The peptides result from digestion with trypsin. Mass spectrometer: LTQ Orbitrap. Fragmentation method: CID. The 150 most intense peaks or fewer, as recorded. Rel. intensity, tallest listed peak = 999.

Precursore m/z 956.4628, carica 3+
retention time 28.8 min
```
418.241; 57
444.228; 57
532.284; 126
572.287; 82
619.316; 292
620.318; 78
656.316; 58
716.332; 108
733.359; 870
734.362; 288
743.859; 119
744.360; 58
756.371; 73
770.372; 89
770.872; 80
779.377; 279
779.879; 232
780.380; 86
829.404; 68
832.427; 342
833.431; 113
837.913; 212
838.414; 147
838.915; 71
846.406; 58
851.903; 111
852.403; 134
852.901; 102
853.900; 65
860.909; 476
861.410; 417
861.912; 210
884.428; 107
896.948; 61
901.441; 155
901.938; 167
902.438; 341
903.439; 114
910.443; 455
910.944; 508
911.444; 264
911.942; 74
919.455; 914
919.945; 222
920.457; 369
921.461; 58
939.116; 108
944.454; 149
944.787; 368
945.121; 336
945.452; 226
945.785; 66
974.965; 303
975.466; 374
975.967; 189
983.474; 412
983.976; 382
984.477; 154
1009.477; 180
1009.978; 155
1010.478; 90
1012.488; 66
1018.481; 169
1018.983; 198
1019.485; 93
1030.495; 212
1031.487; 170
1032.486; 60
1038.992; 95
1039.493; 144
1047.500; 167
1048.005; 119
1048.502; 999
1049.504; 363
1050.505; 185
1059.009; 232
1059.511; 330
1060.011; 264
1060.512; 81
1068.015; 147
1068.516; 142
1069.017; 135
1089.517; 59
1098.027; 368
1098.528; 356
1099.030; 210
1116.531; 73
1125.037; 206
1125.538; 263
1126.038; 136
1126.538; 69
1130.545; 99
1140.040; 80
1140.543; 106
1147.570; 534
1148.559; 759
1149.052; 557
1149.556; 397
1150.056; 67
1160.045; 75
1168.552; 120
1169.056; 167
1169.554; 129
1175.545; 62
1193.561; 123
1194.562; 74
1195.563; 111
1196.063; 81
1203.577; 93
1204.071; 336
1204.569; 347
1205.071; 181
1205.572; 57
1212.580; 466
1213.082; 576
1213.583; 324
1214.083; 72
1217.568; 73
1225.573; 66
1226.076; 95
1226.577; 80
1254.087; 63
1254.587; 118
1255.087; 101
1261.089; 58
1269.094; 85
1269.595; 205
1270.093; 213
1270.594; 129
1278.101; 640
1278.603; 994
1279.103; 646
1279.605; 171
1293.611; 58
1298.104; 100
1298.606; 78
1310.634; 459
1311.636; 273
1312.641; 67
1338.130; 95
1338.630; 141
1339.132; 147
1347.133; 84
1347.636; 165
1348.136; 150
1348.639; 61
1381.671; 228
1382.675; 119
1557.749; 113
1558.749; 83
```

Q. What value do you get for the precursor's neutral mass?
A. Using (m/z − 1.00728) × 3, the mass is 2866.367 Da.

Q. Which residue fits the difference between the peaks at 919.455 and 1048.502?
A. The spacing comes out at 129.047. That corresponds to glutamate (E), residue mass 129.043.

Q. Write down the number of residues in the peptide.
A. The peptide has 28 residues.

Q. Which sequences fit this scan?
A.
- AGAIMQTTQGAYGHVAYVESVNSNGSVR - 99%

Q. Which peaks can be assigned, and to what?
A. 418.241: y_4, 444.228: b_5, 532.284: y_5, 572.287: b_6, 619.316: y_6, 620.318: y_6 13C, 716.332: y_7-NH3, 733.359: y_7, 734.362: y_7 13C, 743.859: b_15²⁺, 744.360: b_15²⁺ 13C, 756.371: b_8-H2O, 770.372: b_16-H2O²⁺, 770.872: b_16-H2O²⁺ 13C, 779.377: b_16²⁺, 779.879: b_16²⁺ 13C, 780.380: b_16²⁺ 13C2, 829.404: y_16-NH3²⁺, 832.427: y_8, 833.431: y_8 13C, 837.913: y_16²⁺, 838.414: y_16²⁺ 13C, 838.915: y_16²⁺ 13C2, 851.903: b_17-H2O²⁺, 852.403: b_17-NH3²⁺, 852.901: b_17-NH3²⁺ 13C, 860.909: b_17²⁺, 861.410: b_17²⁺ 13C, 861.912: b_17²⁺ 13C2, 884.428: b_9-H2O, 901.441: y_9-H2O, 902.438: b_9, 903.439: b_9 13C, 910.443: b_18²⁺, 910.944: b_18²⁺ 13C, 911.444: b_18²⁺ 13C2, 911.942: b_18²⁺ 13C3, 919.455: y_9, 920.457: y_9 13C, 921.461: y_9 13C2, 974.965: b_19²⁺, 975.466: b_19²⁺ 13C, 975.967: b_19²⁺ 13C2, 983.474: y_19²⁺, 983.976: y_19²⁺ 13C, 984.477: y_19²⁺ 13C2, 1009.477: b_20-H2O²⁺, 1009.978: b_20-H2O²⁺ 13C, 1010.478: b_20-H2O²⁺ 13C2, 1012.488: b_11-H2O, 1018.481: b_20²⁺, 1018.983: b_20²⁺ 13C, 1019.485: b_20²⁺ 13C2, 1030.495: b_11, 1038.992: y_20-NH3²⁺, 1039.493: y_20-NH3²⁺ 13C, 1047.500: y_20²⁺, 1048.005: y_20²⁺ 13C, 1048.502: y_10, 1049.504: y_10 13C, 1050.505: y_10 13C2, 1059.009: b_21-H2O²⁺, 1059.511: b_21-NH3²⁺, 1060.011: b_21-NH3²⁺ 13C, 1060.512: b_21-NH3²⁺ 13C2, 1068.015: b_21²⁺, 1068.516: b_21²⁺ 13C, 1069.017: b_21²⁺ 13C2, 1089.517: y_21-NH3²⁺, 1098.027: y_21²⁺, 1098.528: y_21²⁺ 13C, 1099.030: y_21²⁺ 13C2, 1116.531: b_22-NH3²⁺, 1125.037: b_22²⁺, 1125.538: b_22²⁺ 13C, 1126.038: b_22²⁺ 13C2, 1126.538: b_22²⁺ 13C3, 1130.545: y_11-NH3, 1140.040: y_22-NH3²⁺, 1140.543: y_22-NH3²⁺ 13C, 1147.570: y_11, 1148.559: y_22²⁺, 1149.052: y_22²⁺ 13C, 1149.556: y_22²⁺ 13C2, 1150.056: y_22²⁺ 13C3, 1160.045: b_23-NH3²⁺, 1168.552: b_23²⁺, 1169.056: b_23²⁺ 13C, 1169.554: b_23²⁺ 13C2, 1175.545: b_12-H2O, 1193.561: b_12, 1194.562: b_12 13C, 1203.577: y_23-H2O²⁺, 1204.071: y_23-NH3²⁺, 1204.569: y_23-NH3²⁺ 13C, 1205.071: y_23-NH3²⁺ 13C2, 1205.572: y_23-NH3²⁺ 13C3, 1212.580: y_23²⁺, 1213.082: y_23²⁺ 13C, 1213.583: y_23²⁺ 13C2, 1214.083: y_23²⁺ 13C3, 1225.573: b_24²⁺, 1226.076: b_24²⁺ 13C, 1226.577: b_24²⁺ 13C2, 1254.087: b_25²⁺, 1254.587: b_25²⁺ 13C, 1255.087: b_25²⁺ 13C2, 1269.094: y_24-H2O²⁺, 1269.595: y_24-NH3²⁺, 1270.093: y_24-NH3²⁺ 13C, 1270.594: y_24-NH3²⁺ 13C2, 1278.101: y_24²⁺, 1278.603: y_24²⁺ 13C, 1279.103: y_24²⁺ 13C2, 1279.605: y_24²⁺ 13C3, 1293.611: y_12-NH3, 1310.634: y_12, 1311.636: y_12 13C, 1312.641: y_12 13C2, 1338.130: b_27-H2O²⁺, 1338.630: b_27-H2O²⁺ 13C, 1339.132: b_27-H2O²⁺ 13C2, 1347.133: b_27²⁺, 1347.636: b_27²⁺ 13C, 1348.136: b_27²⁺ 13C2, 1348.639: b_27²⁺ 13C3, 1381.671: y_13, 1382.675: y_13 13C, 1557.749: b_16, 1558.749: b_16 13C

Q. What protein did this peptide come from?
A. Staphylococcal secretory antigen ssaA2 (ssaA2, Q99RX4), residues 210 to 237.

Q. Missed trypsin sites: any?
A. Missed cleavages: none.

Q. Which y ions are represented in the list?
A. y4, y5, y6, y7, y8, y9, y10, y11, y12, y13, y16, y19, y20, y21, y22, y23 and y24.

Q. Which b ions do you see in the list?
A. b5, b6, b9, b11, b12, b15, b16, b17, b18, b19, b20, b21, b22, b23, b24, b25 and b27.